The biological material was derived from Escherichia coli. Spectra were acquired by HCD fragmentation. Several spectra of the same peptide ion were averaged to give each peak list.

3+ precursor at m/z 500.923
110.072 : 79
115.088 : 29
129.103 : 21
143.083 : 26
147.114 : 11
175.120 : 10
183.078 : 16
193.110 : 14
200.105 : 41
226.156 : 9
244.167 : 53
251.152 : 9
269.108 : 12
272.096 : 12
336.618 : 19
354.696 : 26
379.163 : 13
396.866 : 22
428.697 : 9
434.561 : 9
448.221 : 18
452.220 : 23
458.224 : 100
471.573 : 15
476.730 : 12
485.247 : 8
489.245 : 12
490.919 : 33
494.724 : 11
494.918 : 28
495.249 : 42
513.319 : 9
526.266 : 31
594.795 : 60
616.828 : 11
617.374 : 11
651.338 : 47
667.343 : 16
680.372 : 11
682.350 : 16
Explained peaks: 175.120 -> y1; 354.696 -> y5++; 476.730 -> y7++; 526.266 -> y8++; 594.795 -> y9++; 396.866 -> y9+++; 651.338 -> y10++; 434.561 -> y10+++; 200.105 -> b2; 183.078 -> b2-NH3; 494.918 -> prec-H2O+++; 495.249 -> prec-NH3+++; 251.152 -> IH internal; 110.072 -> immonium H
Top candidate: AQIHVEDTERFR
Estimated confidence: firm, 99%
Next best: none found
Modified residues: none
Molecular formula: C64H101N21O21
Explained intensity: 45%
Protein match: Pyrimidine-specific ribonucleoside hydrolase RihA (rihA, P41409)
Organism: Escherichia coli